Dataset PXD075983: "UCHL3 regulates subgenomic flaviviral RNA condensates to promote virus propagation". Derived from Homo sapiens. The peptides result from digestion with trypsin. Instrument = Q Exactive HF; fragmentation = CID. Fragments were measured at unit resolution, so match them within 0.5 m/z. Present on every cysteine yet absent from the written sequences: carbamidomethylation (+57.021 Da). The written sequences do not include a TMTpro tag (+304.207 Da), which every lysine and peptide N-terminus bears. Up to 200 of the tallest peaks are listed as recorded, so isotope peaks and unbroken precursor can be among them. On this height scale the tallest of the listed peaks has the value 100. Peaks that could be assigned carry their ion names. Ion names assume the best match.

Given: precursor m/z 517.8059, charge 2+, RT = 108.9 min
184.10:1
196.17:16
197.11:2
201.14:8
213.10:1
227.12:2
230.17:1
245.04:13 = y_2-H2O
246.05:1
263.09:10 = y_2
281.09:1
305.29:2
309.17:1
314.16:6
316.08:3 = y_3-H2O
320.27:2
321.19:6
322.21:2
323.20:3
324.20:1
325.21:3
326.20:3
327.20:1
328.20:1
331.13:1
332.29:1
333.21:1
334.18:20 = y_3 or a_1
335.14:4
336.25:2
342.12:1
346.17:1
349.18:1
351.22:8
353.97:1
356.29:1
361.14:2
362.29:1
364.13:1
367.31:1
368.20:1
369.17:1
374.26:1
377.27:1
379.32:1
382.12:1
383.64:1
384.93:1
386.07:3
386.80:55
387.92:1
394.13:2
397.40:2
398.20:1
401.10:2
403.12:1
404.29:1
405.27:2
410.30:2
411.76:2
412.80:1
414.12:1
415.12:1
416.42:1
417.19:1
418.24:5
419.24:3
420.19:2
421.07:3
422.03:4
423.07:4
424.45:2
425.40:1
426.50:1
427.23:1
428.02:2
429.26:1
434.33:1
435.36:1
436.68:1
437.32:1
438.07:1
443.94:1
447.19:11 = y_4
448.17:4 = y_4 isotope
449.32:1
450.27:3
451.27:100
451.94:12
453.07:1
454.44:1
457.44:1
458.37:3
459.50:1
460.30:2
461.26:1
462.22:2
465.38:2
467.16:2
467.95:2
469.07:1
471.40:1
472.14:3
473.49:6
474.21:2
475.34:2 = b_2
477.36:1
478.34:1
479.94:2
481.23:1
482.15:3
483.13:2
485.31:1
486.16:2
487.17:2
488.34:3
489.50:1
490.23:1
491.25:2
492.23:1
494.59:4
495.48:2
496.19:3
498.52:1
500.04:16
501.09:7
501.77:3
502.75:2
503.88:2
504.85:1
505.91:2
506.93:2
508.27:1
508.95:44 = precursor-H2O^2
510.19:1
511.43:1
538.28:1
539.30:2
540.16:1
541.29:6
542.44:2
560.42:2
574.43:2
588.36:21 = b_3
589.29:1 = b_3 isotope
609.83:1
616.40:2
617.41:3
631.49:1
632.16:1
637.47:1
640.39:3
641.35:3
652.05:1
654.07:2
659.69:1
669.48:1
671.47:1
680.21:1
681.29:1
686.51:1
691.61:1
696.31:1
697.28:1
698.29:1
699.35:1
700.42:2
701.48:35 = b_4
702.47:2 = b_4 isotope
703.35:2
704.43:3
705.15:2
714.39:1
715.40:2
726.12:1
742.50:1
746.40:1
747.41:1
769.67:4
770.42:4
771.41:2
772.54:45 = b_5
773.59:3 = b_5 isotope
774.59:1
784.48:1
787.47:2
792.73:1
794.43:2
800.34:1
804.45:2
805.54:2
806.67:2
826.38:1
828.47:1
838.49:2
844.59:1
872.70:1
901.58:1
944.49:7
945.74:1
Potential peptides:
- GLILAED [0.85]
- anything else [0.15]
Mods: only the fixed ones; Calculated monoisotopic mass: 1033.5980 Da; Precursor error: -0.7 ppm; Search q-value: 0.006; Source protein: Nucleolar and spindle-associated protein 1 (NUSAP1, Q9BXS6); Organism: Homo sapiens